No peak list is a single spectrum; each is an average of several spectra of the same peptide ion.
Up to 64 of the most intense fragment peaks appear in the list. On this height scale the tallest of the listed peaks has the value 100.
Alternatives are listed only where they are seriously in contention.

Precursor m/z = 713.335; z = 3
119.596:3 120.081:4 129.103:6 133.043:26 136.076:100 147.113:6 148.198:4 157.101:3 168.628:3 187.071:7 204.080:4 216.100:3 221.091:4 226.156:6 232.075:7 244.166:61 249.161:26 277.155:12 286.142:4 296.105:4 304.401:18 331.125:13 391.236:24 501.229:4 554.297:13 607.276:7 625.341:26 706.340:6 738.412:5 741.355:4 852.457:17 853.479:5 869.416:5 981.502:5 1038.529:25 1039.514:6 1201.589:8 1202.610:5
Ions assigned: imm Y 136.076, y2 244.166, y5 625.341, imm C(cam) 133.043, a2 249.161, y9 1038.529, y3 391.236, y7 852.457, SQD internal 331.125, y4 554.297, b2 277.155, y10 1201.589, AC[Carbamidomethyl] internal 232.075, GE internal 187.071, b5 607.276, y2-H2O 226.156, y1 147.113, y1-H2O 129.103, b6 706.340, y6 738.412, y8 981.502, y10 isotope 1202.610, YG internal 221.091, DVA internal 286.142, imm F 120.081, AC[Carbamidomethyl]-CO internal 204.080, SQ internal 216.100
Proposed peptide: IYSQDVAC[Carbamidomethyl]YGENLAYFPK (near certain, 99%)
Mods: carbamidomethylation on C8
Formula: C98H140N22O30S
Theoretical neutral mass: 2136.9826 Da
Cleavages seen: 13 of 17
Order not fixed by the main ion series: I1-Y2, S3-D5, A7-C8

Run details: Sample species: Escherichia coli. Ion dissociation was performed by HCD.